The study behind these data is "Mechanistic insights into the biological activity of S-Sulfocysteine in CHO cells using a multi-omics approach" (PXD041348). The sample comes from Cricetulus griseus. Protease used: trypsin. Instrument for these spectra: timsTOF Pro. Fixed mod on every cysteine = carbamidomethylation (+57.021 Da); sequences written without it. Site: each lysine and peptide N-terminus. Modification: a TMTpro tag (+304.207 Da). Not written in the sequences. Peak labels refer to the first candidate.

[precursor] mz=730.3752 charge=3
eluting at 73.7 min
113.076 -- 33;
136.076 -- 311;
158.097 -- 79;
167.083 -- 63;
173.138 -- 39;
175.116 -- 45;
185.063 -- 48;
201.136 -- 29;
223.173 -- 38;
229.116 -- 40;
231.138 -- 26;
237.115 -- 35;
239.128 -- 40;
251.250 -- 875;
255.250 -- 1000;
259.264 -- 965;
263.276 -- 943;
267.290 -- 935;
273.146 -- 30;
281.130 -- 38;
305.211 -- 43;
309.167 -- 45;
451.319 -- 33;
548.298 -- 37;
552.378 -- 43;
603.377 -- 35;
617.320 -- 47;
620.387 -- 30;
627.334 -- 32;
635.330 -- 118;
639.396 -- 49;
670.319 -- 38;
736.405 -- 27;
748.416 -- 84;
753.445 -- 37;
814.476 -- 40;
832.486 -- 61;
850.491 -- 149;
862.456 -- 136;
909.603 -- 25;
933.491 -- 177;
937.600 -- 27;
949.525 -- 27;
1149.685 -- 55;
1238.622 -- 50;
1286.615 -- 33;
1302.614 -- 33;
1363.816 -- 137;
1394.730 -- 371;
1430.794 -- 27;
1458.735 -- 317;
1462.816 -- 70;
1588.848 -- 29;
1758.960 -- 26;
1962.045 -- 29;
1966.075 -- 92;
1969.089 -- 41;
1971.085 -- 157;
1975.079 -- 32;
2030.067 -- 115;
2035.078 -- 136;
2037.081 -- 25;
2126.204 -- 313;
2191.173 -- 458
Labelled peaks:
imm(Y) 136.08
cleaved tag 305.21
y1 451.32
b2 548.30
b3-18 617.32
b3 635.33
y3 639.40
y4-17 736.41
b4 748.42
y4 753.45
y5-18 832.49
y5 850.49
b5 862.46
b6 933.49
y8-18 1238.62
Best candidate: QDSINAYNEPNSTK
Chance of being right: 0.90
Not ruled out: -
Mods: only the fixed ones | Molecular formula: C81[13C]14H151N21[15N]4O33 | Precursor mass error: -10.0 ppm | Share of listed intensity explained: 14% | Bonds covered: 9 of 13 | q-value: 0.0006 | Residues whose order the peaks leave open: Q1-D2, Y7-E9, S12-T13